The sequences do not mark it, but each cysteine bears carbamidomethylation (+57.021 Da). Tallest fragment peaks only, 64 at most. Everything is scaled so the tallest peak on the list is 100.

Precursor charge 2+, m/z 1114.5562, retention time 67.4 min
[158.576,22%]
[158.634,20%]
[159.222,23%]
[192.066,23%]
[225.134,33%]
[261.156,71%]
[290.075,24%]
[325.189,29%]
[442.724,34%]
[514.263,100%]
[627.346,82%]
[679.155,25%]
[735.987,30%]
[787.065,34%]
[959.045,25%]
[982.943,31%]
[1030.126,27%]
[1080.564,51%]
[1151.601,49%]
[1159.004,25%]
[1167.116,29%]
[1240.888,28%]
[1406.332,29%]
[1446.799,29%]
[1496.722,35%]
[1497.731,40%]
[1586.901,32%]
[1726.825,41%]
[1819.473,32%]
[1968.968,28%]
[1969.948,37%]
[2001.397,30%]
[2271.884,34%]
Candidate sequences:
- IREDLPNLEASEETEQINK 0.90
Calculated mass: 2227.0968 Da
Error: +0.5 ppm
Precursor neutral mass: 2227.098 Da
Order taken from the database: I1-D4, P6-E9, S11-E13, T14-E15, Q16-I17, N18-K19
Fragment annotation:
261.156 y2
325.189 internal LPN
514.263 b4
627.346 b5
1080.564 b9
1151.601 b10
1496.722 b13
1497.731 b13 iso1
1726.825 b15

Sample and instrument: Sampled organism(s): Dicentrarchus labrax. The sample: material: liver; time: 85 days of feeding. Protein digestion was performed with trypsin. The instrument in this experiment was Q Exactive.